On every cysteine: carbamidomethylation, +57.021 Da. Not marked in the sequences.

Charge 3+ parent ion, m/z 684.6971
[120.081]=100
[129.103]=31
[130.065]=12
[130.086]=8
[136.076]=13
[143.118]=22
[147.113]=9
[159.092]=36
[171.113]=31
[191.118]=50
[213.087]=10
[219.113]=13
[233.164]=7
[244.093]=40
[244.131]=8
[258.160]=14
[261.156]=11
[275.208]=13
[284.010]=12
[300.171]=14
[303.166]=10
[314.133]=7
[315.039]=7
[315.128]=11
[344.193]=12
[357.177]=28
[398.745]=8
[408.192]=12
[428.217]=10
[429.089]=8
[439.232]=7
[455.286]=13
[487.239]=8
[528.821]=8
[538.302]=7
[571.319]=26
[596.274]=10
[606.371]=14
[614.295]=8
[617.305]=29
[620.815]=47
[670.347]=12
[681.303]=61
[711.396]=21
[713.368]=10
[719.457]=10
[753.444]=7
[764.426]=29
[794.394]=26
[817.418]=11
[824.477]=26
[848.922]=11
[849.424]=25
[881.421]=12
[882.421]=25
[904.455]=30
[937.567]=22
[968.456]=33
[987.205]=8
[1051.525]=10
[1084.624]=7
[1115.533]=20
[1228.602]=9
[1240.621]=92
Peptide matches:
1) AFGGHKLLIFSSISWM(ox)GGK	almost certain
Mods: oxidation on M16
Elemental formula: C96H146N24O24S
Calculated mass: 2051.0663 Da
Precursor mass error: +1.6 ppm
Explained intensity: 48%
Protein match: Cell cycle control protein 50B (TMEM30B, Q3MIR4)
Location: 295-313
Organism: Homo sapiens
Observed mass: 2051.069 Da
Ion assignments: {"120.081": "Imm-F", "681.303": "y6", "191.118": "a2", "159.092": "Imm-W", "968.456": "y9", "129.103": "y1-18", "904.455": "y9-64", "617.305": "y6-64", "794.394": "y7", "824.477": "b8", "937.567": "b9", "711.396": "b7", "1115.533": "y10", "219.113": "b2", "344.193": "y4-64", "881.421": "y8", "408.192": "y4", "261.156": "y3", "817.418": "y8-64", "1051.525": "y10-64", "147.113": "y1", "1228.602": "y11", "130.086": "y1-17", "244.131": "y3-17", "1084.624": "b10"}

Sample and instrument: The material is from Homo sapiens. enzyme=trypsin. Fragmentation used: HCD.